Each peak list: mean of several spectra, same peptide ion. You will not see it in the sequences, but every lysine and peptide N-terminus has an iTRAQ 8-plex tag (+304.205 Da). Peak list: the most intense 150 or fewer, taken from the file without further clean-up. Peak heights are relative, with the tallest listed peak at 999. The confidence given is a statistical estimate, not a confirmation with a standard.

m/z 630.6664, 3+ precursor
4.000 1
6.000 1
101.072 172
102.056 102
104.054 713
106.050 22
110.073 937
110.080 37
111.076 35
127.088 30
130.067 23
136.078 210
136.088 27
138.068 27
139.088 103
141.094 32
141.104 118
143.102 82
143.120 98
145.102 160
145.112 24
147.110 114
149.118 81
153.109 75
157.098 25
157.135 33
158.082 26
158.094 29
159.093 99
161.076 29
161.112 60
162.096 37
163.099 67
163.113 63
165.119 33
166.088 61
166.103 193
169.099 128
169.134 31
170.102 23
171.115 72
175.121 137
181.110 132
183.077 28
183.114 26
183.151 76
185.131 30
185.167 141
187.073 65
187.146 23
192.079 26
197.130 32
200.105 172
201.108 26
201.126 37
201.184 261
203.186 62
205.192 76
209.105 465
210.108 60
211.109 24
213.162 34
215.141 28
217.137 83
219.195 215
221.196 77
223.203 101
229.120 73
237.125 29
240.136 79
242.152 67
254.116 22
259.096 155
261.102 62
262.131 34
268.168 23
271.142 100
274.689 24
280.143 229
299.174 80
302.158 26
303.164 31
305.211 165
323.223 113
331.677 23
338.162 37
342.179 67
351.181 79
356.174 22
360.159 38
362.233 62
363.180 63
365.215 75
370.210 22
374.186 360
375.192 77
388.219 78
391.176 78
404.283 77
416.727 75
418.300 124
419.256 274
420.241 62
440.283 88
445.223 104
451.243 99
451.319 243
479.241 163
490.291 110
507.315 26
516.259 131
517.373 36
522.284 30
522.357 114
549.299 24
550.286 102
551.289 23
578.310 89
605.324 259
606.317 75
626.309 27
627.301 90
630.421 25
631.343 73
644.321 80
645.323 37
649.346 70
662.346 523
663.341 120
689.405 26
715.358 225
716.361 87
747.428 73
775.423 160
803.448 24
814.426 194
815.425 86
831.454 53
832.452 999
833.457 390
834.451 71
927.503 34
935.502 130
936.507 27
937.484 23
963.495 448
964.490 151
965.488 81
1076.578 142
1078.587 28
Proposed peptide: NADGLGMLVAQAAHAF - high, 99%
PTMs: only the fixed ones
Theoretical neutral mass: 1888.9772 Da
Matched intensity: 60%
Species: Escherichia coli
Explained peaks:
m/z 832.452: b6
m/z 110.073: H immonium
m/z 104.054: M immonium
m/z 662.346: b4
m/z 209.105: internal-AH
m/z 963.495: b7
m/z 833.457: b6 isotope
m/z 374.186: y3
m/z 419.256: b1
m/z 605.324: b3
m/z 280.143: internal-AAH
m/z 715.358: y7
m/z 814.426: y8
m/z 200.105: internal-AQ
m/z 101.072: Q immonium
m/z 305.211: cleaved tag
m/z 775.423: b5
m/z 964.490: b7 isotope
m/z 1076.578: b8
m/z 185.167: internal-LV-CO
m/z 181.110: internal-AH-CO
m/z 516.259: y5
m/z 935.502: a7
m/z 663.341: b4 isotope
m/z 490.291: b2
m/z 445.223: y4
m/z 271.142: internal-AQA
m/z 143.120: internal-GL-CO
m/z 627.301: y6-NH3
m/z 716.361: y7 isotope
m/z 815.425: y8 isotope
m/z 965.488: b7 2nd isotope
m/z 644.321: y6
m/z 299.174: internal-VAQ
m/z 351.181: internal-AAHA
m/z 375.192: y3 isotope
m/z 606.317: y12-NH3++
m/z 747.428: a5
m/z 171.115: internal-GL
m/z 834.451: b6 2nd isotope
m/z 342.179: internal-AQAA
m/z 187.073: internal-AD
m/z 166.088: y1
m/z 210.108: internal-AH isotope
m/z 645.323: y6 isotope
m/z 111.076: H immonium isotope
m/z 927.503: y9
m/z 213.162: internal-LV
m/z 237.125: y2
m/z 936.507: a7 isotope
m/z 302.158: internal-LGM
m/z 201.108: internal-AQ isotope
m/z 356.174: y3-H2O
m/z 370.210: internal-VAQA

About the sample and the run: Source species: Escherichia coli. How were the ions fragmented? By HCD.